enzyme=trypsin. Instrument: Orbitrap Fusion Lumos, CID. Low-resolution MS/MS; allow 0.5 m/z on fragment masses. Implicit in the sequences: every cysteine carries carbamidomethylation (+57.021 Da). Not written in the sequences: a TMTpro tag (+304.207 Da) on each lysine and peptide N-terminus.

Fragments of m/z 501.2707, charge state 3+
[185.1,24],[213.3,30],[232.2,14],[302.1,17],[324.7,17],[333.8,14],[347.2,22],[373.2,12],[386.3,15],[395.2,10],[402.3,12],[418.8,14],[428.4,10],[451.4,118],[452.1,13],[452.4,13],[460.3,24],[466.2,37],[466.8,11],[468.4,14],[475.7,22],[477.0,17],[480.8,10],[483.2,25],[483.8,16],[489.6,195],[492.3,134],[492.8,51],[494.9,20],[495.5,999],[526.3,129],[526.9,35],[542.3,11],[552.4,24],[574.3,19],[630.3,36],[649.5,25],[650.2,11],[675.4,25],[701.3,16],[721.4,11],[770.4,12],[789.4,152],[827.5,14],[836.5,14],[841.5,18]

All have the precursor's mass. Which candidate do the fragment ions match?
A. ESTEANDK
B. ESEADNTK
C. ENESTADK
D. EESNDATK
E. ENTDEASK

The answer is ESEADNTK, option B.

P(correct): 0.98
Peak identities: 451.4 is y1, 552.4 is y2, 475.7 is b6(2+), 649.5 is y3-17, 495.5 is parent-18(3+)